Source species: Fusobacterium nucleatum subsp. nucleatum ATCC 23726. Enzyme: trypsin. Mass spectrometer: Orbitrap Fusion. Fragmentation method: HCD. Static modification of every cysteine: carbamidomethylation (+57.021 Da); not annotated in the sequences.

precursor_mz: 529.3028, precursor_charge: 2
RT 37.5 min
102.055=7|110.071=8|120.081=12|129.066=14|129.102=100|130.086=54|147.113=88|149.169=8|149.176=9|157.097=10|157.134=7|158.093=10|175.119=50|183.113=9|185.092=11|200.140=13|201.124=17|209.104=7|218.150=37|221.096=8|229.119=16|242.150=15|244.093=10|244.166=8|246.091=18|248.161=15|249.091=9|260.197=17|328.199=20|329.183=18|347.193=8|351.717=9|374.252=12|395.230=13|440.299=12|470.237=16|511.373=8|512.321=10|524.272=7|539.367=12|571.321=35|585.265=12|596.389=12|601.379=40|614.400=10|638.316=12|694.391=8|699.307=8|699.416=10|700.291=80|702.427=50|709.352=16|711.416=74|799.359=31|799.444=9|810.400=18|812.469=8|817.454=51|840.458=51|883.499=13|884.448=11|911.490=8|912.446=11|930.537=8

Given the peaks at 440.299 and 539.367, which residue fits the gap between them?
Gap: 99.068 | Match: valine (V) | Residue mass: 99.068

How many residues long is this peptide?
10 amino acid residues.

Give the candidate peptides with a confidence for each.
* RVLAVGN[Deamidated]EAK	0.99

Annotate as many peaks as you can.
m/z 147.11: y1 +K
m/z 218.15: y2 +A
m/z 347.19: y3 +E
m/z 440.30: b4
m/z 539.37: b5 +V
m/z 596.39: b6 +G
m/z 711.42: b7 +N[Deamidated]
m/z 840.46: b8 +E
m/z 911.49: b9 +A
m/z 129.10: y1-H2O
m/z 130.09: y1-NH3
m/z 200.14: y2-H2O
m/z 201.12: y2-NH3
m/z 329.18: y3-H2O
m/z 694.39: b7-NH3
m/z 511.37: a5
m/z 812.47: a8
m/z 883.50: a9
m/z 102.06: imm. E

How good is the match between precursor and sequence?
m/z (calc) = 529.3037; error = -1.6 ppm.

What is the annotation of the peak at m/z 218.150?
The ion at m/z 218.150 is y2, corresponding to the last 2 residues (AK), charge 1+.